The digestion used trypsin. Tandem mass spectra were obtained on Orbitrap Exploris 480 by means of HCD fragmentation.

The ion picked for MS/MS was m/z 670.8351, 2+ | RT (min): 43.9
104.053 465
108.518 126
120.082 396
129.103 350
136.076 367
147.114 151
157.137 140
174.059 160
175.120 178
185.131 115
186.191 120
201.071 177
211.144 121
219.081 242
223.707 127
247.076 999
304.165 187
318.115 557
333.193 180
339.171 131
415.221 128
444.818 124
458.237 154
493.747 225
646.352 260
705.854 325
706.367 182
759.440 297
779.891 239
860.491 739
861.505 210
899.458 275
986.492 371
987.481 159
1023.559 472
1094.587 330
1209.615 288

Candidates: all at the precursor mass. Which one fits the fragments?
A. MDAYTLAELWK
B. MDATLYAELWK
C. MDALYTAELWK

Answer: A
Matched ions (b and y): 10 for A, 8 for B and 8 for C.

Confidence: 0.99
Matched peaks: y1 147.11, y2 333.19, y5 646.35, y6 759.44, y7 860.49, y8 1023.56, y9 1094.59, y10 1209.62, b2 247.08, b3 318.12, y1-H2O 129.10, a2 219.08, internal TLAE 415.22, imm(M) 104.05, imm(Y) 136.08